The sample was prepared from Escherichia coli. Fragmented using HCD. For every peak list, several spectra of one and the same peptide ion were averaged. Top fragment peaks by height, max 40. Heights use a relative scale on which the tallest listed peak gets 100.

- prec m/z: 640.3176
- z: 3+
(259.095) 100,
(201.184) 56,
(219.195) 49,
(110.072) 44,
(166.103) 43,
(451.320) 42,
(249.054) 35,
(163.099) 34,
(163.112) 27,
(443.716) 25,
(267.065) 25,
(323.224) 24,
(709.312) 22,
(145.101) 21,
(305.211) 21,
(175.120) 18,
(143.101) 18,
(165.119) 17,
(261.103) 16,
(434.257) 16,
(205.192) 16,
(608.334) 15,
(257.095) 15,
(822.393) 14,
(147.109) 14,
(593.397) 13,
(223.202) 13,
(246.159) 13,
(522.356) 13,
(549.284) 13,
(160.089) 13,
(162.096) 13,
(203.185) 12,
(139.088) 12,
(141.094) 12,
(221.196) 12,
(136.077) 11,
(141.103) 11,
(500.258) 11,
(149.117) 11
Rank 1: [iTRAQ8plex]-EN[Deamidated]C[Carbamidomethyl]IFLDNPHQAR, 99%
PTMs: an iTRAQ 8-plex tag on the N-terminus, deamidation on N2 and carbamidomethylation on C3
Calculated monoisotopic mass: 1917.9310 Da
Matched intensity: 19%
Annotation: immonium H (110.072); y1 (175.120); y2 (246.159); intact tag (305.211); b1 (434.257); b2 (549.284); y5 (608.334); b3 (709.312); b4 (822.393)